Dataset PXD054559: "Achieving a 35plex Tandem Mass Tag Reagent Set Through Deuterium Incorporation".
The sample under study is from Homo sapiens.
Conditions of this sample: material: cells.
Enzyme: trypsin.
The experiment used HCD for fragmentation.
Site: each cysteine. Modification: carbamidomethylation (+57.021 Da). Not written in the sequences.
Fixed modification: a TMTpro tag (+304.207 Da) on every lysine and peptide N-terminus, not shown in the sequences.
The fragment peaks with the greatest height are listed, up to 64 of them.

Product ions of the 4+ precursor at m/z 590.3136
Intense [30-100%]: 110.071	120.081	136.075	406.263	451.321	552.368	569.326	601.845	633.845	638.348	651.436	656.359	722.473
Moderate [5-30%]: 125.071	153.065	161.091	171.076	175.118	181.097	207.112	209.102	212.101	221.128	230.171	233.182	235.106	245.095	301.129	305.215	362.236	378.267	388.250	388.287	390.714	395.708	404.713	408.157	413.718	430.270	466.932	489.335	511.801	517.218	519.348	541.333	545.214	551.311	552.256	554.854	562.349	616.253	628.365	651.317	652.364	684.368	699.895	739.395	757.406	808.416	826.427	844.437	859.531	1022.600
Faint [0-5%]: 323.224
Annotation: 451.321 = y1 +K | 552.368 = y2 +T | 651.436 = y3 +V | 722.473 = y4 +A | 859.531 = y5 +H | 430.270 = y5 2+ | 1022.600 = y6 +Y | 511.801 = y6 2+ | 633.845 = y8 2+ +PM(ox) | 684.368 = y9 2+ +T | 406.263 = b1 +T | 569.326 = b2 +Y | 656.359 = b3 +S | 757.406 = b4 +T | 844.437 = b5 +S | 601.845 = y8-CH4SO 2+ | 551.311 = b2-H2O | 638.348 = b3-H2O | 739.395 = b4-H2O | 826.427 = b5-H2O | 378.267 = a1 | 541.333 = a2 | 628.365 = a3 | 207.112 = internal-SF-CO | 209.102 = internal-HA | 235.106 = internal-SF | 245.095 = internal-PM(ox) | 301.129 = internal-YH | 408.157 = internal-PM(ox)Y | 545.214 = internal-PM(ox)YH | 616.253 = internal-PM(ox)YHA | 110.071 = Imm-H | 120.081 = Imm-F | 136.075 = Imm-Y | 305.215 = intact tag
Suggested sequence: TYSTSFTPM(ox)YHAVTK
How sure: almost certain
Molecular formula: C95[13C]14H166N20[15N]4O31S; Calculated monoisotopic mass: 2357.2223 Da; Mass error: +1.3 ppm; Bonds covered: 13 of 14; Protein: Glutathione reductase, mitochondrial (GSR, P00390); Location: 442-456; Species: Homo sapiens; Precursor neutral mass: 2357.225 Da; Order taken from the database: P8-M9